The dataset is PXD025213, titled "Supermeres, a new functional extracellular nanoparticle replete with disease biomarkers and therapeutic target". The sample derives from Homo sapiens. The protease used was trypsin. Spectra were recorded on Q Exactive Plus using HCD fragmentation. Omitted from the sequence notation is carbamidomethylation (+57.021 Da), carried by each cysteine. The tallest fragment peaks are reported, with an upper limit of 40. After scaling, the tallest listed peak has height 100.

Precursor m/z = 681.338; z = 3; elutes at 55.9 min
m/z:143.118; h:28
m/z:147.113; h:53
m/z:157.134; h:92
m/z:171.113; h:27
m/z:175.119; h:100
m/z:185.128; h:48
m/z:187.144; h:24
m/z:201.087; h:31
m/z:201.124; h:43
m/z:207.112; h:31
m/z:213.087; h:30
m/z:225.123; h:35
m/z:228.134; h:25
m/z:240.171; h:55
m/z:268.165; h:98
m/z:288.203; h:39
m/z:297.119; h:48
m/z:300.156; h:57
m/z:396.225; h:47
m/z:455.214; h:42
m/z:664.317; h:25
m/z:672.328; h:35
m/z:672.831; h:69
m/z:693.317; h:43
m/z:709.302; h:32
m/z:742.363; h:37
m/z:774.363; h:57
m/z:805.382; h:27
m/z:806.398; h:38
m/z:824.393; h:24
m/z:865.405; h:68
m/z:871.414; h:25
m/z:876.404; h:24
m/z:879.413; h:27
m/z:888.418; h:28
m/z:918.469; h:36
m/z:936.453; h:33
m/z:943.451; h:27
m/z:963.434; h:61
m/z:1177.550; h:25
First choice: [+26.0157]-LQQVLQM[+15.9949]ESHIQSTSDR, uncertain, 40%
Neutral mass: 2040.992 Da
Peak annotations: y1 = 175.12 | b2 = 268.17 | y13++ = 774.36 | a2 = 240.17 | b3 = 396.23 | y6 = 693.32 | y7 = 806.40 | y13-CH4SO++ = 742.36 | y12-NH3++ = 709.30 | y15-NH3++ = 879.41 | y8 = 943.45